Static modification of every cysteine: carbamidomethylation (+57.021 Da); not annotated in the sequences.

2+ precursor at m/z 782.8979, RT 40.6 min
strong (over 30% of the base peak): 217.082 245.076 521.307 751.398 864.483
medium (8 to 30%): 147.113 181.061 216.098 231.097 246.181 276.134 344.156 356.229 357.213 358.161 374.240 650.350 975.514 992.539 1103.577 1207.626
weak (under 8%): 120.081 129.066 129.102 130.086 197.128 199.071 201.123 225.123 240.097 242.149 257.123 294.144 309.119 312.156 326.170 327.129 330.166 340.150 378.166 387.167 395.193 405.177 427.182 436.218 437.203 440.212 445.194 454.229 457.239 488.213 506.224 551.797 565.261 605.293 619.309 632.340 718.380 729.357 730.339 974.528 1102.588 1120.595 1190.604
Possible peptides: {"DELSQQLTEFQVK": "confident, 99%"}
Elemental formula: C68H109N17O25
Calculated mass: 1563.7781 Da
Residues the ladder does not order: D1-E2
Peak annotations: 245.08 = b2 | 217.08 = a2 | 751.40 = y6 | 521.31 = y4 | 864.48 = y7 | 650.35 = y5 | 1207.63 = y10 | 358.16 = b3 | 276.13 = FQ internal | 992.54 = y8 | 975.51 = y8-NH3 | 246.18 = y2 | 216.10 = SQ internal | 147.11 = y1 | 357.21 = y3-NH3 | 231.10 = TE internal | 374.24 = y3 | 1103.58 = y9-NH3 | 356.23 = y3-H2O | 344.16 = SQQ internal | 378.17 = TEF internal | 506.22 = TEFQ internal | 1120.60 = y9 | 120.08 = imm F | 427.18 = b4-H2O | 405.18 = EFQ internal | 974.53 = y8-H2O | 201.12 = LS internal | 457.24 = LSQQ internal | 130.09 = y1-NH3 | 129.10 = y1-H2O | 387.17 = EFQ-H2O internal | 257.12 = QQ internal | 445.19 = b4 | 1190.60 = y10-NH3 | 242.15 = QL internal | 551.80 = y9-H2O++ | 632.34 = y5-H2O | 340.15 = b3-H2O | 330.17 = a3 | 1102.59 = y9-H2O

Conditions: Protease for the digest: trypsin. Instrument of acquisition: Orbitrap Fusion.